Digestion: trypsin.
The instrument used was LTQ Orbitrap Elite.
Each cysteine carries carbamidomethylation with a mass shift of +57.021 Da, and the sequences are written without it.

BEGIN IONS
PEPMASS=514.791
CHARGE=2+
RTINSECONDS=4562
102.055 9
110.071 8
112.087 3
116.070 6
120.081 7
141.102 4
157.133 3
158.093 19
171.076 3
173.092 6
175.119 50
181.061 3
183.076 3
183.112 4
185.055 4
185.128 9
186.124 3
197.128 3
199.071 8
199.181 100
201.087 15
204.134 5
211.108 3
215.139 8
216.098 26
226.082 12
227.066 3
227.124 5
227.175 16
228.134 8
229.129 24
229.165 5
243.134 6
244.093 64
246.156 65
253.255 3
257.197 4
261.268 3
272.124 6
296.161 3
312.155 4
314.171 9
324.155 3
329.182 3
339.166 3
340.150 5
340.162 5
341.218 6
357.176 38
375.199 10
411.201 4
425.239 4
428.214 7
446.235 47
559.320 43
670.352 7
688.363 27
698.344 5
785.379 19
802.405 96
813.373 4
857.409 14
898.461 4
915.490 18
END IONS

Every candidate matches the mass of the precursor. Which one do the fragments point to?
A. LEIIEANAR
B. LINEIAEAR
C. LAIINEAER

Chosen: B (LINEIAEAR).

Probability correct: 99%
Matched peaks:
175.119  y1
246.156  y2
375.199  y3
446.235  y4
559.320  y5
688.363  y6
802.405  y7
915.490  y8
227.175  b2
341.218  b3
158.093  y1-NH3
229.129  y2-NH3
670.352  y6-H2O
785.379  y7-NH3
898.461  y8-NH3
199.181  a2
157.133  int(IA-CO)
173.092  int(AE-CO)
183.076  int(AE-H2O)
185.128  int(IA)
201.087  int(AE)
215.139  int(EI-CO)
216.098  int(NE-CO)
226.082  int(NE-H2O)
228.134  int(IN)
243.134  int(EI)
244.093  int(NE)
272.124  int(AEA)
296.161  int(EIA-H2O)
314.171  int(EIA)
339.166  int(INE-H2O)
357.176  int(INE)
428.214  int(NEIA)
102.055  immonium E
112.087  immonium R-NH3